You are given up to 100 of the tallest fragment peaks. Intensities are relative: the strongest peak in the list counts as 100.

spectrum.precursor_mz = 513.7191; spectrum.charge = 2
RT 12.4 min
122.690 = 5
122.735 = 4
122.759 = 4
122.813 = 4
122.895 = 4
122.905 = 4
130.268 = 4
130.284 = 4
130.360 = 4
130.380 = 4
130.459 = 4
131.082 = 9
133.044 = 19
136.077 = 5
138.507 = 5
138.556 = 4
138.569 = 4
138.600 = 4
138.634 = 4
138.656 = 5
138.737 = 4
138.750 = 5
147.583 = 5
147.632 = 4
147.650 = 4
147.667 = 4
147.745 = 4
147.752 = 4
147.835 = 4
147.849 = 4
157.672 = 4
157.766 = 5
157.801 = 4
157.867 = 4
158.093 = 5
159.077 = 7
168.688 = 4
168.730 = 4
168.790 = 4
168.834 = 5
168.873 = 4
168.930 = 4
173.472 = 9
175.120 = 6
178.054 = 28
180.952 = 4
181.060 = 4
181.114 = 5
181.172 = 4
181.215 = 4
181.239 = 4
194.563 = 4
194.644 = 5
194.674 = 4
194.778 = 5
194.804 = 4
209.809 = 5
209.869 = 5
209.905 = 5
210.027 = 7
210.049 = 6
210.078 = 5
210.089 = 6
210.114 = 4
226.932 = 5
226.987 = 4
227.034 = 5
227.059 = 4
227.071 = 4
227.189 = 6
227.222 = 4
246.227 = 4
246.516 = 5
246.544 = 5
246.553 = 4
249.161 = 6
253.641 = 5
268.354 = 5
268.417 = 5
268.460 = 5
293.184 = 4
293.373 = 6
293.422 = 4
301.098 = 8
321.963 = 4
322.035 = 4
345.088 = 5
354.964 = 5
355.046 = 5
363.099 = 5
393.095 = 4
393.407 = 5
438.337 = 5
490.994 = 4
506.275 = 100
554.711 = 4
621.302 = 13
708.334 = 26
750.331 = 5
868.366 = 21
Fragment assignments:
175.12,y_1 +R
506.28,y_4 +PAY
253.64,y_4++
621.30,y_5 +D
708.33,y_6 +S
868.37,y_7 +C(+57.02)
159.08,b_2 +GT
158.09,y_1-NH3
301.10,b_3-H2O
131.08,a_2
345.09,int C(+57.02)SD-H2O
363.10,int C(+57.02)SD
133.04,C(cam) immonium
136.08,Y immonium
Proposed peptide: GTC(+57.02)SDPAYR
Chance of being right: 0.99
Modified residues: carbamidomethylation on C3
Theoretical neutral mass: 1025.4236 Da
Precursor mass error: +0.0 ppm
Matched intensity: 36%
Bonds covered: 5 of 8
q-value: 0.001
Protein's organism: Kuenenia stuttgartiensis
Order not fixed by the main ion series: G1-T2, P6-Y8

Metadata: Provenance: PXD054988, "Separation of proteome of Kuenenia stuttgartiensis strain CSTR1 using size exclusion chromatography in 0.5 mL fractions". Organism(s): Candidatus Kuenenia stuttgartensis. The digest was prepared with trypsin. The spectra come from Orbitrap Fusion, and fragmentation was by HCD.